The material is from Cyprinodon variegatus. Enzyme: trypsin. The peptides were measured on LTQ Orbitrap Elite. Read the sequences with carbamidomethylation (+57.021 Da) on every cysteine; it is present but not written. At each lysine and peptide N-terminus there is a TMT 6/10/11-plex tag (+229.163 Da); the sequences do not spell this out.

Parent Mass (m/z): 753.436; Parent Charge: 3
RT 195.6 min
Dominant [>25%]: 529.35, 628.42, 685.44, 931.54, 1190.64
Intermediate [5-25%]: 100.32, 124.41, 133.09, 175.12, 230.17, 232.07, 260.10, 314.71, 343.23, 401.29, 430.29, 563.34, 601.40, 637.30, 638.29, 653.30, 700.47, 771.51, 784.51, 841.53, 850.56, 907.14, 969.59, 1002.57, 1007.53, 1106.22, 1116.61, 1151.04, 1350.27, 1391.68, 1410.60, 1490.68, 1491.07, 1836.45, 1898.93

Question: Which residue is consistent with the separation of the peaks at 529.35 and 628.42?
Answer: It works out to 99.07, which fits valine (V) (residue mass 99.07).

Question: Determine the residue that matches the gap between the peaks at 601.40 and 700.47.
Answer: Gap: 99.07 | Match: valine (V) | Residue mass: 99.07

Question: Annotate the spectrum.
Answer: 175.12 y1 +R, 401.29 y3 +LL, 601.40 y5 +SI, 700.47 y6 +V, 771.51 y7 +A, 931.54 y8 +C, 1002.57 y9 +A, 1190.64 y11 +GM, 430.29 b2 +VT, 529.35 b3 +V, 628.42 b4 +V, 685.44 b5 +G, 784.51 b6 +V, 841.53 b7 +G, 969.59 b8 +Q, 232.07 int AC, 260.10 int GMA, 230.17 cleaved tag

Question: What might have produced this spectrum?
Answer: VTVVGVGQVGMACAVSILLR 0.99